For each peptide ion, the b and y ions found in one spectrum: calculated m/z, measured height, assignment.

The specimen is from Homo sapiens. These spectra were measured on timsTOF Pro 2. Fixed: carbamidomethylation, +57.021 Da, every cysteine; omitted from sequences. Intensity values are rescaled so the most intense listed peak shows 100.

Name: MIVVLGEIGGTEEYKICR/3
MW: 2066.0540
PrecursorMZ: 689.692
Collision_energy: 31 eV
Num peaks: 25
245.132 53 b2
335.150 12 y2
344.200 52 b3
443.269 58 b4
448.234 44 y3
499.242 80 y7++
556.353 36 b5
576.329 32 y4
578.277 54 y9++
606.788 56 y10++
663.330 84 y11++
727.851 84 y12++
739.392 14 y5
742.417 43 b7
756.362 62 y13++
812.904 79 y14++
862.438 100 y15++
911.972 28 y16++
997.477 33 y7
1098.525 36 y8
1155.546 12 y9
1212.568 95 y10
1325.652 64 y11
1511.716 16 y13
1624.800 15 y14

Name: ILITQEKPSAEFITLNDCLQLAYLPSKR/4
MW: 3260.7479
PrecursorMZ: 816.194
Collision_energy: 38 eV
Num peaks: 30
340.259 23 b3
441.307 20 b4
487.299 100 y4
541.316 16 b10++
569.366 15 b5
600.383 18 y5
605.838 21 b11++
674.874 8 y11++
679.372 23 b12++
698.408 35 b6
732.387 32 y12++
763.446 39 y6
789.409 48 y13++
826.503 18 b7
834.483 30 y7
845.951 23 y14++
896.475 57 y15++
923.556 6 b8
947.567 8 y8
953.017 31 y16++
1026.551 16 y17++
1075.626 6 y9
1094.072 26 b19++
1188.710 6 y10
1210.668 14 b11
1218.633 18 y21++
1357.736 6 b12
1463.767 24 y12
1571.868 25 b14
1577.810 21 y13

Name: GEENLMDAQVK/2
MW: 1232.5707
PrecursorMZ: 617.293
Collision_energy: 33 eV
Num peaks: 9
246.181 49 y2
374.240 20 y3
445.277 100 y4
543.241 65 b5
560.304 73 y5
691.344 85 y6
804.428 44 y7
918.471 47 y8
1047.514 19 y9

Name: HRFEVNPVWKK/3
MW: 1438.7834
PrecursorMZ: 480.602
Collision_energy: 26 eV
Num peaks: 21
221.121 35 b3++
275.208 4 y2
285.643 50 b4++
329.208 26 y5++
335.177 18 b5++
392.198 100 b6++
440.725 19 b7++
441.236 17 b3
461.287 19 y3
490.259 14 b8++
560.355 27 y4
570.278 39 b4
583.299 34 b9++
651.870 11 y10++
657.408 37 y5
669.347 42 b5
771.451 4 y6
783.390 28 b6
870.520 4 y7
979.511 11 b8
1165.590 9 b9

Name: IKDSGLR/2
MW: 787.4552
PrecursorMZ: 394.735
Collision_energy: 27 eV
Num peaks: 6
242.186 11 b2
288.203 11 y2
345.224 44 y3
501.267 29 b5
547.283 68 y5
675.378 100 y6

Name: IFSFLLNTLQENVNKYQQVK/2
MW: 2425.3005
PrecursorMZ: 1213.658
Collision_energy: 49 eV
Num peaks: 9
348.192 55 b3
495.260 11 b4
502.298 100 y4
608.344 57 b5
793.457 46 y6
835.471 25 b7
1120.611 11 y9
1249.654 39 y10
1377.712 12 y11

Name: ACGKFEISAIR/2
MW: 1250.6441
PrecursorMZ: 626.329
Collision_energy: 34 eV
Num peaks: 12
289.096 32 b3
359.240 100 y3
417.191 42 b4
446.272 42 y4
559.356 29 y5
564.260 22 b5
688.399 54 y6
693.302 43 b6
835.467 97 y7
963.562 32 y8
964.456 58 b9
1020.584 46 y9